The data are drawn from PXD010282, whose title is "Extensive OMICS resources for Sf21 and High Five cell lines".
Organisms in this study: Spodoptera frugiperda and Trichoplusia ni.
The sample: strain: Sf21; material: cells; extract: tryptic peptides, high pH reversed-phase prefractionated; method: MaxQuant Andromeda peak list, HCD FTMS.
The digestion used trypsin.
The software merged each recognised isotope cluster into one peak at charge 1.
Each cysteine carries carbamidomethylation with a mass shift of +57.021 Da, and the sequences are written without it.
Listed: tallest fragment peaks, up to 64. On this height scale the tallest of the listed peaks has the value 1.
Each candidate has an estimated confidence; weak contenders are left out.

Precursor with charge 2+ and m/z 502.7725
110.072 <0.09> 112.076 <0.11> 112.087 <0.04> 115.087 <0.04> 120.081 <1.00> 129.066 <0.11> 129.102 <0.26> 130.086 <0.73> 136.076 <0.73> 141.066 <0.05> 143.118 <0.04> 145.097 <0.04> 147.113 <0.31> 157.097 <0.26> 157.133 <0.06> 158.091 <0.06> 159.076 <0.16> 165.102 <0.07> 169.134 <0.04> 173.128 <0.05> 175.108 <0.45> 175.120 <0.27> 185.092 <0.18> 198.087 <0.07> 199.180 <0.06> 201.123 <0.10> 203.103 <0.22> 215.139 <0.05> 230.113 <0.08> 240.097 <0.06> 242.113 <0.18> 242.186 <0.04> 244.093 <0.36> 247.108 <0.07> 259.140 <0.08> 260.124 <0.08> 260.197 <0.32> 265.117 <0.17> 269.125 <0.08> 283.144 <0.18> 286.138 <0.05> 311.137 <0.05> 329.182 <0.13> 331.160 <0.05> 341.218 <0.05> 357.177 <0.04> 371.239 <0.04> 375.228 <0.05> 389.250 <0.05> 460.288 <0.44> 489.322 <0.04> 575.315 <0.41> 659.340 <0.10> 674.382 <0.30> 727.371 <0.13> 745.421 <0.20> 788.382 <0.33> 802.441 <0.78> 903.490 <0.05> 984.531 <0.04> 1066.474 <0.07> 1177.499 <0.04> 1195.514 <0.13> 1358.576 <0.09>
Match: TTGAVDALTR
Probability: 0.99
Alternatives: n/a
Theoretical neutral mass: 1003.5298 Da; Mass error: +0.6 ppm; Intensity explained: 38%; Neutral mass: 1003.530 Da
Peak annotations: 175.120: y1 | 389.250: y3 | 460.288: y4 | 575.315: y5 | 674.382: y6 | 745.421: y7 | 802.441: y8 | 903.490: y9 | 203.103: b2 | 260.124: b3 | 331.160: b4 | 158.091: y1-NH3 | 259.140: y2-NH3 | 371.239: y3-H2O | 329.182: y6-NH3(2+) | 185.092: b2-H2O | 242.113: b3-H2O | 175.108: a2 | 230.113: internal TGA | 286.138: internal AVD | 357.177: internal AVDA | 112.087: imm R-NH3